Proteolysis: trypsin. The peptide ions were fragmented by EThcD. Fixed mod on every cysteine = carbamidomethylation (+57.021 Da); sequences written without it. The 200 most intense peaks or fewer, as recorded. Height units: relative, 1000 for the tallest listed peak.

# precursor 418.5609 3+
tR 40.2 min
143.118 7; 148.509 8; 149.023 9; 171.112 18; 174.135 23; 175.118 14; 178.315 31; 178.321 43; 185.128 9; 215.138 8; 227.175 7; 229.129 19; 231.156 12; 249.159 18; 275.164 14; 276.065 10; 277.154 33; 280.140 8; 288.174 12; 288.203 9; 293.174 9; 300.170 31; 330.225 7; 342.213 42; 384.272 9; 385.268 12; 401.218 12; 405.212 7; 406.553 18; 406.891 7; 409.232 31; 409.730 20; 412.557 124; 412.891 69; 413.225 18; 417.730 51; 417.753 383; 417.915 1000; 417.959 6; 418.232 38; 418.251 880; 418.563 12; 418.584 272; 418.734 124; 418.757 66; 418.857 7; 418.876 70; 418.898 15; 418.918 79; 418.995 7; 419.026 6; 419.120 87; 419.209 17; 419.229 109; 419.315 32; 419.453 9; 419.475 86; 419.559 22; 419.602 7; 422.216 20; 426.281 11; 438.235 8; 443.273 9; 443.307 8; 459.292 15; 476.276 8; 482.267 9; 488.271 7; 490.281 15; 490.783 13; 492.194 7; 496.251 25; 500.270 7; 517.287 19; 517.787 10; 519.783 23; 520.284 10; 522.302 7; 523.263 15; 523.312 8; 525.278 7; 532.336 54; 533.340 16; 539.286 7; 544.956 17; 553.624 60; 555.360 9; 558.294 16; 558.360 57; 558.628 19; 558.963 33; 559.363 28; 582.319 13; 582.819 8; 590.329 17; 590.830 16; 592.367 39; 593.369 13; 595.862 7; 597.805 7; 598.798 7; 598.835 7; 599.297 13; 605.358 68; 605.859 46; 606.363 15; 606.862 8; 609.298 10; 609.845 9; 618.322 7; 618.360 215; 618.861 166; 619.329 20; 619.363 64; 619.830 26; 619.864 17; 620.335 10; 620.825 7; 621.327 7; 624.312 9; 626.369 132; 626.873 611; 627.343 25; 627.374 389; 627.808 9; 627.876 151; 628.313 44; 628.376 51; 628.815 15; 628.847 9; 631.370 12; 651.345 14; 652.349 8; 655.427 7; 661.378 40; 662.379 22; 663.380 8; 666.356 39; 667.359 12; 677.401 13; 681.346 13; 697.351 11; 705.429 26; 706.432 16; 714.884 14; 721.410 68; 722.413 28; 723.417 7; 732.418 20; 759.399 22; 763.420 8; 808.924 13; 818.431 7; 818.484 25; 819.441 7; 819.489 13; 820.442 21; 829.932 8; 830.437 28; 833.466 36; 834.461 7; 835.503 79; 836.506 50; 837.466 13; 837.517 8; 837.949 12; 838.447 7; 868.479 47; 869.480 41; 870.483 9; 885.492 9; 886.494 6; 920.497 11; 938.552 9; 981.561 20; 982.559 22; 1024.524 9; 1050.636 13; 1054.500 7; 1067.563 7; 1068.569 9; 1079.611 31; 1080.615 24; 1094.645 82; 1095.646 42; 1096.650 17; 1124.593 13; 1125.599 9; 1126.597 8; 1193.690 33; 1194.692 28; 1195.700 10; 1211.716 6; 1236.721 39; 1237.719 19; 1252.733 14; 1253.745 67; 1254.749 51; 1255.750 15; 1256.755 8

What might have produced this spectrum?
1) RGVLMGTTSFGK [0.99]

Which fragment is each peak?
- 174.135: c1
- 231.156: c2
- 330.225: c3
- 412.557: prec-H2O 3+
- 412.891: prec-H2O 3+ M+1
- 413.225: prec-H2O 3+ M+2
- 418.563: prec 3+
- 422.216: z4
- 426.281: b4
- 438.235: y4
- 443.307: c4
- 523.263: z5
- 539.286: y5
- 631.370: c6
- 697.351: y7
- 732.418: c7
- 833.466: c8
- 920.497: c9
- 1024.524: z10
- 1067.563: c10
- 1124.593: c11
- 1125.599: c11 M+1
- 1126.597: c11 M+2

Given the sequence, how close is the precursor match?
Compared with the calculated m/z (418.5605), the error amounts to +0.9 ppm.